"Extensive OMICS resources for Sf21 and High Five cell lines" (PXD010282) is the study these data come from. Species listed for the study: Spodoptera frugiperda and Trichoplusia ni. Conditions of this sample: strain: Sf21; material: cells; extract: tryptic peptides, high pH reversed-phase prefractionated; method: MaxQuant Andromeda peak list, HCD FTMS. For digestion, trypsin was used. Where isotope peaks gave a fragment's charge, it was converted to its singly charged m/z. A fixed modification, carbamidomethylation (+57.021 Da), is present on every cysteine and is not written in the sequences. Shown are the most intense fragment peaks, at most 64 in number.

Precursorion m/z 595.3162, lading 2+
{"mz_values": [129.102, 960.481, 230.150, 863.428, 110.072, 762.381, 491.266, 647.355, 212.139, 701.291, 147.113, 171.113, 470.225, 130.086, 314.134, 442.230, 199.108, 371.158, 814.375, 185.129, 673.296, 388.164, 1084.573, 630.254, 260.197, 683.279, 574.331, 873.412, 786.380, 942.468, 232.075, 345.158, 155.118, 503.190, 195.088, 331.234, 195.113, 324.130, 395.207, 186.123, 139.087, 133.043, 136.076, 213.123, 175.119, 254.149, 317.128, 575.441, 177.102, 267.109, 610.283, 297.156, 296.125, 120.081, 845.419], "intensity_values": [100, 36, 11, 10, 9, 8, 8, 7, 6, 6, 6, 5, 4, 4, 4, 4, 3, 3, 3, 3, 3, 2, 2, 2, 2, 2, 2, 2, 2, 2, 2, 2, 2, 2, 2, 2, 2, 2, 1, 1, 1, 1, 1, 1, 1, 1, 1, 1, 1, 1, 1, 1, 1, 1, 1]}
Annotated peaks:
129.102 → y1-H2O
130.086 → y1-NH3
133.043 → Imm-C(cam)
147.113 → y1
212.139 → b2-H2O
213.123 → b2-NH3
230.150 → b2
260.197 → y2
296.125 → internal-PTD-H2O
314.134 → internal-PTD
317.128 → internal-GVC
331.234 → y3
345.158 → internal-CAI
371.158 → internal-PTDG
388.164 → internal-GVCA
442.230 → internal-KPTD
470.225 → internal-PTDGV
491.266 → y4
630.254 → internal-PTDGVC
647.355 → y6
762.381 → y7
845.419 → y8-H2O
863.428 → y8
942.468 → y9-H2O
960.481 → y9
Plausible peptides:
1) TKPTDGVCAIK | 99%
Molecular formula: C50H88N14O17S; Monoisotopic mass: 1188.6173 Da; Explained intensity: 77%; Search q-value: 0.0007; Order not shown by the fragments: T1-K2, G6-V7